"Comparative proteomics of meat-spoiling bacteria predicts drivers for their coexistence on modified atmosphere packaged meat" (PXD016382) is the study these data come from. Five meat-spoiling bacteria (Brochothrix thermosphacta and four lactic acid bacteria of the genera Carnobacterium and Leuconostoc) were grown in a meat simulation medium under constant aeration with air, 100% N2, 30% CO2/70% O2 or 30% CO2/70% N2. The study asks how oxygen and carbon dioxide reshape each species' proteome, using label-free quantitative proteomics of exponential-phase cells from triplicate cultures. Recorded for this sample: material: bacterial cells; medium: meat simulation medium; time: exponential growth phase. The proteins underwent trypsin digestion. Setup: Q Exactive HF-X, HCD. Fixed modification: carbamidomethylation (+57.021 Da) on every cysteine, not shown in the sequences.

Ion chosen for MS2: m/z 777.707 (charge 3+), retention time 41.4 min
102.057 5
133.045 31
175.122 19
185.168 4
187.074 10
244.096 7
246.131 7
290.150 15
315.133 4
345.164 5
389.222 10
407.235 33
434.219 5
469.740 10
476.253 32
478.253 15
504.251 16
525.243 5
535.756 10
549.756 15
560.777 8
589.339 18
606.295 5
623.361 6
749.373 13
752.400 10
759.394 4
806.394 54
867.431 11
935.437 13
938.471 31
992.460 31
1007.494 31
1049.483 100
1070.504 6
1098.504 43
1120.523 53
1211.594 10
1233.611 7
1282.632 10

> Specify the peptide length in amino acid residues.
22 residues long.

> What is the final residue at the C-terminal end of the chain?
Arginine, written R.

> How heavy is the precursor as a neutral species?
Using (m/z − 1.00728) × 3, the mass is 2330.099 Da.

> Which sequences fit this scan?
IVSHSVEDACLAGGEGCLSVDR
Estimated probability: 0.99

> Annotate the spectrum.
175.122 → y1
290.150 → y2
389.222 → y3
476.253 → y4
589.339 → y5
749.373 → y6
806.394 → y7
935.437 → y8
992.460 → y9
1049.483 → y10
525.243 → y10^2
1120.523 → y11
1233.611 → y12
623.361 → b6
752.400 → b7
867.431 → b8
434.219 → b8^2
938.471 → b9
469.740 → b9^2
1098.504 → b10
549.756 → b10^2
1211.594 → b11
606.295 → b11^2
1282.632 → b12
185.168 → a2
1070.504 → a10
187.074 → int DA
244.096 → int GGE
315.133 → int AGGE
345.164 → int ACL
102.057 → E immonium
133.045 → C(cam) immonium

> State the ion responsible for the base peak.
Peak m/z 1049.483 -> y10: the last 10 residues (GGEGCLSVDR), charge 1+.